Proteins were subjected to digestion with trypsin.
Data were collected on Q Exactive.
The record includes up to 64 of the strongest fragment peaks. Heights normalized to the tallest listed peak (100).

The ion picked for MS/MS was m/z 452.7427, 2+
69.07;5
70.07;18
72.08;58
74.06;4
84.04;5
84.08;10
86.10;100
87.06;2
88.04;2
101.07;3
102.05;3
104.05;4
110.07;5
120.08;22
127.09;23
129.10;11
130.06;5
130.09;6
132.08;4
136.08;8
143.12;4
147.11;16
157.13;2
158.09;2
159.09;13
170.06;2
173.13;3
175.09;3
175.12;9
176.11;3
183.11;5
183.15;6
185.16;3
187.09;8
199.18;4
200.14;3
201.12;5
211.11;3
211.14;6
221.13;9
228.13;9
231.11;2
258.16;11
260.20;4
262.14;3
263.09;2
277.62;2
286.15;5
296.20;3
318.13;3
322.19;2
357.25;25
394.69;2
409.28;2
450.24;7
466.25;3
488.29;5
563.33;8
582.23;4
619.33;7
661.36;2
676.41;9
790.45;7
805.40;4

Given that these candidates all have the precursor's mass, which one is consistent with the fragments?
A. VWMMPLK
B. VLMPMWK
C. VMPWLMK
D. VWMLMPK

Candidate A: VWMMPLK.

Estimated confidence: firm
Matched peaks:
mz,ion
147.11,y1
260.20,y2
357.25,y3
488.29,y4
619.33,y5
805.40,y6
286.15,b2
129.10,y1-H2O
130.09,y1-NH3
394.69,y6-NH3++
258.16,a2
183.15,internal PL-CO
211.14,internal PL
263.09,internal MM
318.13,internal WM
70.07,Imm-P
72.08,Imm-V
84.08,Imm-K-NH3
86.10,Imm-L/I
104.05,Imm-M
159.09,Imm-W